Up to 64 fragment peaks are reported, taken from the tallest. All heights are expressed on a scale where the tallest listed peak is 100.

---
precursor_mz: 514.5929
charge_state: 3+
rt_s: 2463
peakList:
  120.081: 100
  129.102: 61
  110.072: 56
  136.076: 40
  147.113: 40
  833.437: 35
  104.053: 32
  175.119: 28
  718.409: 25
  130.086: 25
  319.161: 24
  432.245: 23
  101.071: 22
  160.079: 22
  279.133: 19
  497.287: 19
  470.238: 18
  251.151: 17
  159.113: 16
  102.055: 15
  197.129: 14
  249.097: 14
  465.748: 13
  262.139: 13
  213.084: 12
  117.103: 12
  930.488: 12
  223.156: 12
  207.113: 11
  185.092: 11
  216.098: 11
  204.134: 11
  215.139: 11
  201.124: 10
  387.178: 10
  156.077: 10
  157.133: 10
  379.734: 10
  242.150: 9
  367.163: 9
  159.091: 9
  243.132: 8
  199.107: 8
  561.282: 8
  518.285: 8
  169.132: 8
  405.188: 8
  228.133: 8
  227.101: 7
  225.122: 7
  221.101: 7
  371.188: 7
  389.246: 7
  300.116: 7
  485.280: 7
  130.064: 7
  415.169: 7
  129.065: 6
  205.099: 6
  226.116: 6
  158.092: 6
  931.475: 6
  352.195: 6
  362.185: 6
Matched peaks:
  129.10 y1-18
  110.07 H immonium
  147.11 y1
  104.05 M immonium
  130.09 y1-17
  319.16 y3
  432.25 y4
  101.07 Q immonium
  102.06 E immonium
  262.14 y2
  561.28 y5
  205.10 a2
  931.48 y8
Sequence: MTQHLEQLELGDK 99%
PTMs: none | Chemical formula: C65H108N18O23S | Error: +0.9 ppm | Bond coverage: 6 of 12

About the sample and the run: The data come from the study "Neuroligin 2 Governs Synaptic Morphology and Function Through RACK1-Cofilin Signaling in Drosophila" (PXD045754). The sample under study is from Drosophila melanogaster. Experimental condition: extract: affinity pull-down. Proteolytic enzyme: trypsin. Data were collected with HCD fragmentation on Q Exactive.